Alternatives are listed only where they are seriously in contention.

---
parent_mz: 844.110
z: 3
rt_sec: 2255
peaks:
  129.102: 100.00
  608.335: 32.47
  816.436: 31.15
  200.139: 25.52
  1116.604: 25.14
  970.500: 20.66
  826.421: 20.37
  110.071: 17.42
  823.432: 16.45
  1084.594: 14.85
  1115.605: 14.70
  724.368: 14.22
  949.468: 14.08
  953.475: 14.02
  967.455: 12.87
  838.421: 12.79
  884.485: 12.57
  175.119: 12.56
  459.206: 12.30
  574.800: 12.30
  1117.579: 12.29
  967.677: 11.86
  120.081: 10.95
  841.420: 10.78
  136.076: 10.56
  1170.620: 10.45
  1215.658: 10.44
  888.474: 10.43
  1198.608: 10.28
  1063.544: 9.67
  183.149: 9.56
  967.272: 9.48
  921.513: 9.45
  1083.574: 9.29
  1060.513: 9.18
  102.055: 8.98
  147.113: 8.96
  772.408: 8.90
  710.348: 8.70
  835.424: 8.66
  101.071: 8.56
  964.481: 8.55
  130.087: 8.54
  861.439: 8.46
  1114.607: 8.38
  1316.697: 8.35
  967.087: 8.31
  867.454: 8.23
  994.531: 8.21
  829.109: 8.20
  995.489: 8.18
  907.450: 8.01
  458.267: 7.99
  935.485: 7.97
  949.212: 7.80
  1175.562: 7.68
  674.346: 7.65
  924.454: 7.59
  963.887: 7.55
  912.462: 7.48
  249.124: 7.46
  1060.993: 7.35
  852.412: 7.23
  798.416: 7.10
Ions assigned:
| m/z | ion |
|---|---|
| 175.12 | y1 |
| 710.35 | y5 |
| 823.43 | y6 |
| 970.50 | y7 |
| 1083.57 | y8 |
| 1198.61 | y9 |
| 574.80 | b10++ |
| 724.37 | b13++ |
| 953.48 | y7-NH3 |
| 772.41 | b14-NH3++ |
| 101.07 | imm. Q |
| 102.06 | imm. E |
| 120.08 | imm. F |
| 136.08 | imm. Y |
Ranked matches:
1. VMVRQGFSKDLADLFLEDYKR [0.90]
Cleavages seen: 7 of 20; Protein match: Glutamate decarboxylase (Amuc_0372, B2UN99); Organism: Akkermansia muciniphila; Order taken from the database: V1-D10, L11-A12, E17-K20

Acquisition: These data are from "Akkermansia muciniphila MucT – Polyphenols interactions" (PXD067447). Organism of origin: Akkermansia muciniphila ATCC BAA-835. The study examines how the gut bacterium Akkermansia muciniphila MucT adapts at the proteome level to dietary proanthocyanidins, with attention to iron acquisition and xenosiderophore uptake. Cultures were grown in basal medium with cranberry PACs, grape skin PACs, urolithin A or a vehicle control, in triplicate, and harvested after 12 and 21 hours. Sample conditions: strain: MucT (ATCC BAA-835); material: cells; medium: basal medium; treatment: vehicle control; time: 21 h. The digestion used trypsin. Acquisition: HCD on Orbitrap Exploris 480.